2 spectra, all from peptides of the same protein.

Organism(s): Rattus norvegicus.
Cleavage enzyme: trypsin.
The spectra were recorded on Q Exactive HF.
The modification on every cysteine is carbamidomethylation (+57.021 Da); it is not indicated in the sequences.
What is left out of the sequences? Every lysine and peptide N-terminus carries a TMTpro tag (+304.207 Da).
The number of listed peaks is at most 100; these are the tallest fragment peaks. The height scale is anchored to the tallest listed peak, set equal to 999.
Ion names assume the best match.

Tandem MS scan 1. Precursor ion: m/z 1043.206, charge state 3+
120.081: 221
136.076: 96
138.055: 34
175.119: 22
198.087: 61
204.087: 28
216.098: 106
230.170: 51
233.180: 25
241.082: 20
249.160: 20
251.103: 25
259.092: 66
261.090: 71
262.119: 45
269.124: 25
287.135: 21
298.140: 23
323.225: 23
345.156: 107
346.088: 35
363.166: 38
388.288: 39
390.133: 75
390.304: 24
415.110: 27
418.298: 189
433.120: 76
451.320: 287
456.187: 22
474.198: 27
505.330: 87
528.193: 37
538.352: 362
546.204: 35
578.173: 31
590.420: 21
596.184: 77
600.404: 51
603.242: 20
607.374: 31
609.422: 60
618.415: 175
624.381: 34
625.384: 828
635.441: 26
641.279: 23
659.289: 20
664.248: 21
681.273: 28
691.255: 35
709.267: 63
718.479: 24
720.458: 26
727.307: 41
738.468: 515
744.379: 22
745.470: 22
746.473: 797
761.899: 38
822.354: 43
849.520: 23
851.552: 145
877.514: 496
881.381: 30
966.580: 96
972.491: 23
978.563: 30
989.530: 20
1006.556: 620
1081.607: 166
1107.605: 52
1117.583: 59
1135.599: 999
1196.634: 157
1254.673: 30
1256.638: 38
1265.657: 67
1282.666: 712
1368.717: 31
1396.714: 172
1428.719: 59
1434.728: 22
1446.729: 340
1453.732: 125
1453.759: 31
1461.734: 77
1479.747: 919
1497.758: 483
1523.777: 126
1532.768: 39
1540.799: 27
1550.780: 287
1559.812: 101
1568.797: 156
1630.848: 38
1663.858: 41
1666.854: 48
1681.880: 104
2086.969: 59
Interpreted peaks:
120.081  imm. F
136.076  imm. Y
198.087  internal NT-H2O
216.098  internal NT
241.082  internal EE-H2O
251.103  internal YS
259.092  internal EE
261.090  internal ME
262.119  internal FN
269.124  internal NTA-H2O
287.135  internal NTA
345.156  internal FNT-H2O
346.088  internal N(+0.98)DD
363.166  internal FNT
390.133  internal MEE
390.304  a1+
418.298  b1+
433.120  internal SN(+0.98)DD
451.320  y1+
505.330  b2+
538.352  y2+
590.420  a3+
600.404  b3-H2O+
607.374  y3-H2O+
618.415  b3+
625.384  y3+
718.479  a4+
720.458  y4-H2O+
738.468  y4+
746.473  b4+
849.520  a5+
851.552  y5+
877.514  b5+
966.580  y6+
978.563  a6+
989.530  b6-NH3+
1006.556  b6+
1081.607  y7+
1107.605  a7+
1117.583  b7-H2O+
1135.599  b7+
1196.634  y8+
1254.673  a8+
1282.666  b8+
1368.717  a9+
1396.714  b9+
1428.719  y10-H2O+
1446.729  y10+
1479.747  b10-H2O+
1497.758  b10+
1540.799  a11+
1550.780  b11-H2O+
1559.812  y11+
1568.797  b11+
1630.848  y12+
1663.858  b12-H2O+
1681.880  b12+
Hits: {"ISLQMEEFNTAIYSN(+0.98)DDLLSSK": 0.99}

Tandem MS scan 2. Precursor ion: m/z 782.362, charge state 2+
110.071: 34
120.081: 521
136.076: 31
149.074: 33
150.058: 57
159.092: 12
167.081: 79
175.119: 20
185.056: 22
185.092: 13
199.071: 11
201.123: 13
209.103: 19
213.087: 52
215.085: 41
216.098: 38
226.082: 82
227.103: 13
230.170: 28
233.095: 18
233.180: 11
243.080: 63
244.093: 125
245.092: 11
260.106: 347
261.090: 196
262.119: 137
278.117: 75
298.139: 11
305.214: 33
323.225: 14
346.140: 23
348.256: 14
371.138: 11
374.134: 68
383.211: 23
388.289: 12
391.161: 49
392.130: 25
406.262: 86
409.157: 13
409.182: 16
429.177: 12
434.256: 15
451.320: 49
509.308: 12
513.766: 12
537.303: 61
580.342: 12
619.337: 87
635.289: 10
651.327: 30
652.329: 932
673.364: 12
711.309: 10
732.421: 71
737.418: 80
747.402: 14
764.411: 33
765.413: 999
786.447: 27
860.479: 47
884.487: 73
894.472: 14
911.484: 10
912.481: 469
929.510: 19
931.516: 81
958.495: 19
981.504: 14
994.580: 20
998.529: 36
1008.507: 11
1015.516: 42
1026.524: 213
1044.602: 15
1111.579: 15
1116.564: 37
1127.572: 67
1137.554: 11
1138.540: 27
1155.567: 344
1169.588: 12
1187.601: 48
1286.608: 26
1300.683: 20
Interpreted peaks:
120.081  imm. F
150.058  y1+
216.098  internal NE-CO
226.082  internal NE-H2O
244.093  internal NE
260.106  y2-H2O+
261.090  y2-NH3+
262.119  internal FN
278.117  y2+
305.214  cleaved tag
391.161  internal FNE
392.130  y3-NH3+
406.262  b1+
409.157  y3+
509.308  a2+
537.303  b2+
652.329  b3+
737.418  a4+
747.402  b4-H2O+
765.413  b4+
884.487  a5+
894.472  b5-H2O+
912.481  b5+
998.529  a6+
1008.507  b6-H2O+
1026.524  b6+
1127.572  a7+
1137.554  b7-H2O+
1138.540  b7-NH3+
1155.567  b7+
1286.608  b8+
Hits: {"TMDIFNEMQM": 0.99}

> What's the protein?
Reticulon-4 (Rtn4, Q9JK11).

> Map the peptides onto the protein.
TMDIFNEMQM (347-356), ISLQMEEFNTAIYSNDDLLSSK (802-823).

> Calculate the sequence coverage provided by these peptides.
They cover 32 of 1163 residues (3%).